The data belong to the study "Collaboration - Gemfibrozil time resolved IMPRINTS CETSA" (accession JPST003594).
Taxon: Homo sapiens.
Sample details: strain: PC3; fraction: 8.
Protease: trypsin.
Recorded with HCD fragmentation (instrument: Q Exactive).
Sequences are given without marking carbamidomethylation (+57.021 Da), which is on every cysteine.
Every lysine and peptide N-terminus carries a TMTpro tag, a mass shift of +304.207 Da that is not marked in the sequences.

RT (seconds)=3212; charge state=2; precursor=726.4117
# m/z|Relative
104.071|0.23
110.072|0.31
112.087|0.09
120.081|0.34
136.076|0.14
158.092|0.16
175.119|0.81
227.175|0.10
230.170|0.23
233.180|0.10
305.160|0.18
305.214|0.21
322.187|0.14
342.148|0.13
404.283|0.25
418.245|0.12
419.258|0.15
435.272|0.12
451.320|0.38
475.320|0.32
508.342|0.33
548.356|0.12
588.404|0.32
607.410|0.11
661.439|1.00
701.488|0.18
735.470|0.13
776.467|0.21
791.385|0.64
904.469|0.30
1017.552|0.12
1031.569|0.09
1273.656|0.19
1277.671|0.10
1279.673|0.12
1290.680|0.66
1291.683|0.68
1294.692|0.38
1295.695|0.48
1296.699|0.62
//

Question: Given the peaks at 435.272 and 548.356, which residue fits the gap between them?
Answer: With a residue mass of 113.084, leucine or isoleucine (L/I) matches the gap of 113.084.

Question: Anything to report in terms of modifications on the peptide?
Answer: No modification to report.

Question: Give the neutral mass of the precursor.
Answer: The expression (m/z − 1.00728) × 2 evaluates to 1450.809 Da.

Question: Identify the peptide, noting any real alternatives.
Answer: NQEDIILFR 99%

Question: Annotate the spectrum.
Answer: 112.087 is R-NH3 immonium, 120.081 is F immonium, 158.092 is y1-NH3, 175.119 is y1, 305.160 is y2-NH3, 305.214 is whole tag, 322.187 is y2, 418.245 is y3-NH3, 419.258 is b1, 435.272 is y3, 548.356 is y4, 661.439 is y5, 776.467 is y6, 791.385 is b4, 904.469 is b5, 1017.552 is b6

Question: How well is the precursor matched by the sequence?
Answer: Expected m/z 726.4125; deviation -1.1 ppm.

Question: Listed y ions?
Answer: y1, y2, y3, y4, y5 and y6.